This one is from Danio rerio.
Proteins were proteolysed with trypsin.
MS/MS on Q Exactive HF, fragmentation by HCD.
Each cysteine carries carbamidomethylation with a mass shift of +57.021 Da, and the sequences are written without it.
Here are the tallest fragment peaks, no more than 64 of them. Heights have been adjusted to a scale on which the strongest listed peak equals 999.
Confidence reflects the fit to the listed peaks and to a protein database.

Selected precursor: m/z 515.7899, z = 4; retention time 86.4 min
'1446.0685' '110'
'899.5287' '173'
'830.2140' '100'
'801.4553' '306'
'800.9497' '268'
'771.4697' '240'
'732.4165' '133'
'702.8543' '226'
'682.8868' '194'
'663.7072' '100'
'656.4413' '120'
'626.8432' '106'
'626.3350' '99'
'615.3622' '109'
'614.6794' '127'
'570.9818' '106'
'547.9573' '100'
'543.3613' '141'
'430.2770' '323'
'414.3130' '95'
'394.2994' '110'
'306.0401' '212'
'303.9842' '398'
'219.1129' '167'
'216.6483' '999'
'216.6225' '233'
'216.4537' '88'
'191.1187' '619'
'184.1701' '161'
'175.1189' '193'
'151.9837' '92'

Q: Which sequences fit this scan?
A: AFLQHVISQHQDLLAAIR (near certain)

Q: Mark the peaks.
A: y1 = 175.1189, a2 = 191.1187, b2 = 219.1129, y4 = 430.2770, y5 = 543.3613, y16³⁺ = 614.6794, y6 = 656.4413, y17³⁺ = 663.7072, y12²⁺ = 682.8868, b12²⁺ = 702.8543, y13²⁺ = 732.4165, y7 = 771.4697, y14²⁺ = 800.9497, y14²⁺+i = 801.4553, y8 = 899.5287

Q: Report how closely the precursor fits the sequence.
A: That is an error of -1.1 ppm, since the calculated m/z is 515.7904.

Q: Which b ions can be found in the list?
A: b2 and b12.

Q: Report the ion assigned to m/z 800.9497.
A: That's y14²⁺ at m/z 800.9497, in other words the last 14 residues (HVISQHQDLLAAIR), charge 2+.

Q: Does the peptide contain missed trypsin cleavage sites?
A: Count: 0.